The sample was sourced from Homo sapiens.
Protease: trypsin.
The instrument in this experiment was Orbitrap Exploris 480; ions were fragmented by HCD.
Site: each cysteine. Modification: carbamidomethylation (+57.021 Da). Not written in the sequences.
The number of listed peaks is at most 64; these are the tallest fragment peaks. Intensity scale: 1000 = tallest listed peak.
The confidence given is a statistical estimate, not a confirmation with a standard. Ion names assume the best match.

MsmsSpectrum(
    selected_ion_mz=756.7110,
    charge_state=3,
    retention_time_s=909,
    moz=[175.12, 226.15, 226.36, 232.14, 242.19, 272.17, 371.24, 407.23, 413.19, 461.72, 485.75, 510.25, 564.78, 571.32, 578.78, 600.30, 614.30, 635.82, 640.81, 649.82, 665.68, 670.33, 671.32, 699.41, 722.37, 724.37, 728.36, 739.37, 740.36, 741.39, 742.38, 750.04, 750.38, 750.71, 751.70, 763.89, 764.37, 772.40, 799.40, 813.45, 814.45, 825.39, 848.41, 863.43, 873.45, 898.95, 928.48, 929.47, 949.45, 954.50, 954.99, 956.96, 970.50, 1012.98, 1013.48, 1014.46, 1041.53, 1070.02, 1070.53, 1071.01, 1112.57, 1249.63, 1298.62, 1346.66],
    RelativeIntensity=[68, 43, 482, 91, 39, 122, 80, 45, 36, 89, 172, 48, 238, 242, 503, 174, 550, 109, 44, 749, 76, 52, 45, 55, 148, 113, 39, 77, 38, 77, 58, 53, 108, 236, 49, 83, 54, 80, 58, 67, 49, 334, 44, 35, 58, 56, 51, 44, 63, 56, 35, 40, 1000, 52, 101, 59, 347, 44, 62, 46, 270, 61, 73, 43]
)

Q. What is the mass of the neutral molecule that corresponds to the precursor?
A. Neutral mass: 2267.111 Da; formula: (m/z − 1.00728) × 3.

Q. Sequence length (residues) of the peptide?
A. 22 residues in total.

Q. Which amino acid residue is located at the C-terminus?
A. Arginine, written R.

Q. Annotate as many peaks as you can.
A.
ion	m/z
y1	175.12
y3	371.24
y7	772.40
y8	873.45
y9	970.50
y9++	485.75
y10	1041.53
y11	1112.57
y12	1249.63
y14++	722.37
y18++	954.50
y19+++	665.68
b6	614.30
b8	825.39
b8++	413.19
b9++	461.72
b10++	510.25
b11++	578.78
b13	1298.62
b13++	649.82
b19++	949.45
b13-H2O++	640.81
b15-NH3++	740.36
precursor-H2O+++	750.71

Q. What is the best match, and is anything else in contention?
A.
1) GSESPRPNPPHAAPTGSQEPVR	98%